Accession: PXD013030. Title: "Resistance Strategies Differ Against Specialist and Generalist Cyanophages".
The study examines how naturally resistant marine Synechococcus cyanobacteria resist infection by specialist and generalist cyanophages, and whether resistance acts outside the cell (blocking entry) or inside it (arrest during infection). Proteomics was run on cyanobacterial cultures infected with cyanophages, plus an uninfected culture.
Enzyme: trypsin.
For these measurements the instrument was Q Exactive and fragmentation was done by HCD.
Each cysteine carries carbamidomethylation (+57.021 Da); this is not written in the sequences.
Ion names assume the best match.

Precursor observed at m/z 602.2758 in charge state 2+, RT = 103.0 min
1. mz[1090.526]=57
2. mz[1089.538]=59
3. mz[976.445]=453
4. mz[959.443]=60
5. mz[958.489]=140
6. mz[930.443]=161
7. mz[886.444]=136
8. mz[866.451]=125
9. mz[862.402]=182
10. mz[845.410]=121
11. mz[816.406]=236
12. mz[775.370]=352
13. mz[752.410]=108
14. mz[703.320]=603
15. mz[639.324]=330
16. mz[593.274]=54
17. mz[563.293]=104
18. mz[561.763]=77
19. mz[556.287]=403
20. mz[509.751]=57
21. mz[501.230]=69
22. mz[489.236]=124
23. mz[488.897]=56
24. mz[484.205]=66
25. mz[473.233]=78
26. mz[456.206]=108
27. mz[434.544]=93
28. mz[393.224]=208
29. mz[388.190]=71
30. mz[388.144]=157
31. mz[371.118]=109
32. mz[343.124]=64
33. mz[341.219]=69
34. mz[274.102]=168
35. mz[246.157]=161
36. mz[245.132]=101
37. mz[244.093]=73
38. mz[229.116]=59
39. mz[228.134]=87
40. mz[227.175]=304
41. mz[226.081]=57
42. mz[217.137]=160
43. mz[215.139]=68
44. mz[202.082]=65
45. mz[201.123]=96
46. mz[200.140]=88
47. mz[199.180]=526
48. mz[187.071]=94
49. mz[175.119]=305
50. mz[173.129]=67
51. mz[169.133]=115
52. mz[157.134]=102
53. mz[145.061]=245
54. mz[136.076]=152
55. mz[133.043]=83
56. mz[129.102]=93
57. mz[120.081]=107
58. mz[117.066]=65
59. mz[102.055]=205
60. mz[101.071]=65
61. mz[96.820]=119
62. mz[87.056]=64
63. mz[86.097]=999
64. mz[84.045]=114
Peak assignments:
175.12 → y1 +R
246.16 → y2 +A
393.22 → y3 +F
556.29 → y4 +Y
703.32 → y5 +M[Oxidation]
816.41 → y6 +I
930.44 → y7 +N
145.06 → b2 +SG
274.10 → b3 +E
388.14 → b4 +N
501.23 → b5 +I
639.32 → y5-CH4SO
752.41 → y6-CH4SO
866.45 → y7-CH4SO
371.12 → b4-NH3
484.21 → b5-NH3
117.07 → a2
473.23 → a5
593.27 → parent-H2O++
187.07 → internal GE
200.14 → internal NI-CO
226.08 → internal EN-H2O
228.13 → internal NI
244.09 → internal EN
84.05 → immonium E-H2O
86.10 → immonium L/I
87.06 → immonium N
102.06 → immonium E
120.08 → immonium F
136.08 → immonium Y
Proposed peptide: SGENIM[Oxidation]YFAR [99%]
Elemental formula: C52H78N14O17S
Mass error: -1.6 ppm
Explained intensity: 56%
Bonds covered: 8 of 9
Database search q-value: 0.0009
Neutral mass: 1202.537 Da
Cleavage: one end was not made by the enzyme